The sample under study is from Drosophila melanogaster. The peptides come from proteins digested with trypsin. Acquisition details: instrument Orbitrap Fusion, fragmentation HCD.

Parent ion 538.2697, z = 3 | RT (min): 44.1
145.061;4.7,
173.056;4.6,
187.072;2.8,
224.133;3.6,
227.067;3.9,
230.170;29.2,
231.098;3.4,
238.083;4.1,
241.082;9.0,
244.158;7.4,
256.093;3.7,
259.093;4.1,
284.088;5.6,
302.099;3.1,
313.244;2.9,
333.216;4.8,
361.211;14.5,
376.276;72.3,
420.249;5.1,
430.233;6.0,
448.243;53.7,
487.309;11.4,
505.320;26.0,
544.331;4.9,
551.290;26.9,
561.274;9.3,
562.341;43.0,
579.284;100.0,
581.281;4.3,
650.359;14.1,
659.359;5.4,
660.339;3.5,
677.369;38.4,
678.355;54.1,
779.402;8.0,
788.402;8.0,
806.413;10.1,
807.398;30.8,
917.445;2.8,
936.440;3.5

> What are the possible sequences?
* [TMT6plex]-MSMVEEDGEK[TMT6plex], 99%

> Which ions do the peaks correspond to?
145.06 → int. DG-CO
173.06 → int. DG
187.07 → int. GE
230.17 → cleaved tag
231.10 → int. EE-CO
241.08 → int. EE-H2O
244.16 → y2-H2O++
259.09 → int. EE
284.09 → int. EDG-H2O
302.10 → int. EDG
333.22 → a1
361.21 → b1
376.28 → y1
420.25 → a2
430.23 → b2-H2O
448.24 → b2
487.31 → y2-H2O
505.32 → y2
544.33 → y3-H2O
551.29 → a3
561.27 → b3-H2O
562.34 → y3
579.28 → b3
650.36 → a4
659.36 → y4-H2O
660.34 → b4-H2O
677.37 → y4
678.36 → b4
779.40 → a5
788.40 → y5-H2O
806.41 → y5
807.40 → b5
917.45 → y6-H2O
936.44 → b6